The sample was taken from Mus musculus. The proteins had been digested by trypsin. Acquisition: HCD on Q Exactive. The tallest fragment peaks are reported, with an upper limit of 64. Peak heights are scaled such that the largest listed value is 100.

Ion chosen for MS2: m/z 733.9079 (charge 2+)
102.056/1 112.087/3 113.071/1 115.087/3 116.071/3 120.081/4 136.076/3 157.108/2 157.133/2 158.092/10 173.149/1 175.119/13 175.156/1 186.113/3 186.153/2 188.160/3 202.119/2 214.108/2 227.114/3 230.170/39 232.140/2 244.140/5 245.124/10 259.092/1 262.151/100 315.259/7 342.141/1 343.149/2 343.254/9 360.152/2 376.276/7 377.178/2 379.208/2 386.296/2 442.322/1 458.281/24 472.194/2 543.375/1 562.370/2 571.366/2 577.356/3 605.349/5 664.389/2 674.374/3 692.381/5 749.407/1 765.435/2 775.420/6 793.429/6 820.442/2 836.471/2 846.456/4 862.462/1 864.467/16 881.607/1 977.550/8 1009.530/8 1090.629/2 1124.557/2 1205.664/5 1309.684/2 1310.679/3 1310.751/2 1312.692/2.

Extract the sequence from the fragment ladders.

The precursor appears at m/z 733.9079 with charge 2+; its neutral mass is 1465.801 Da.

y series (read from the C-terminus; start 19.018, water plus a proton):
y1 175.119: +156.101 = R
y2 262.151: +87.032 = S
y3 377.178: +115.027 = D
y(n) 862.462: +485.284 = a gap, left open
y(n) 1009.530: +147.068 = F
y(n) 1124.557: +115.027 = D
Last y -> MH+ (whole peptide): 342.25 = L/I with the terminal +229.16

b series, N-terminal end first, starting from the mass of a proton (1.007):
b1 343.254: +342.247 = L/I with the terminal +229.16
b2 458.281: +115.027 = D
b3 605.349: +147.068 = F
b4 692.381: +87.032 = S
b5 793.429: +101.048 = T
b6 864.467: +71.038 = A
b7 977.550: +113.083 = L/I
b8 1090.629: +113.079 = L/I
b9 1205.664: +115.035 = D
MH+ minus water minus the last b ion: 243.13 = a gap that fits R + S (order open)

Spectrum assigned to [TMT6plex]-LDFSTAILDSR (calc. 1465.798 Da). Telling L from I takes more than these masses.

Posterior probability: 99%
Peak identities:
262.151 y(2)
230.170 tag ion
458.281 b(2)
864.467 b(6)
175.119 y(1)
245.124 y(2)-NH3
158.092 y(1)-NH3
343.254 b(1)
1009.530 y(9)
977.550 b(7)
315.259 a(1)
793.429 b(5)
605.349 b(3)
244.140 y(2)-H2O
692.381 b(4)
1205.664 b(9)
120.081 imm. F
846.456 b(6)-H2O
577.356 a(3)
112.087 imm. R-NH3
836.471 a(6)
765.435 a(5)
1090.629 b(8)
377.178 y(3)
1124.557 y(10)
664.389 a(4)
360.152 y(3)-NH3
157.108 y(1)-H2O
862.462 y(8)